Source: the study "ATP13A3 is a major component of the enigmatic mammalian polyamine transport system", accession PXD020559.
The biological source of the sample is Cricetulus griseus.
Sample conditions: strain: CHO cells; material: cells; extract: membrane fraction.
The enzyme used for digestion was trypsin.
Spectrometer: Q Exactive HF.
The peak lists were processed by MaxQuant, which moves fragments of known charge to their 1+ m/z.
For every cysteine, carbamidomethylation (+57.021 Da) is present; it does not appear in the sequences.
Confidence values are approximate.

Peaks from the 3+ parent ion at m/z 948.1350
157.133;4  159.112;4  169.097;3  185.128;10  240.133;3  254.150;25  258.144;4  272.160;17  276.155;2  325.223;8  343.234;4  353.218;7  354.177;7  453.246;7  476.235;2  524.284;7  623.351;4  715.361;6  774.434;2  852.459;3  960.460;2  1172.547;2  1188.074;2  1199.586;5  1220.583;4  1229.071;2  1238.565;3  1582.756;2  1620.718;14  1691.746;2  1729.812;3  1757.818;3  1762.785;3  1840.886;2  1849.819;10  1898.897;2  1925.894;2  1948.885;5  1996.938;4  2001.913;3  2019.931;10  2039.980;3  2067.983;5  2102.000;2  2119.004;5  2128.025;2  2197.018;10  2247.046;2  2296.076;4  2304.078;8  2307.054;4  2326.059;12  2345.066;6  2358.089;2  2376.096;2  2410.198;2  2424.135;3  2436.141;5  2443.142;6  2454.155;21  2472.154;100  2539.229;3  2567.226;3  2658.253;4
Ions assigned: no assignments
Putative IDs: unknown
Observed mass: 2841.383 Da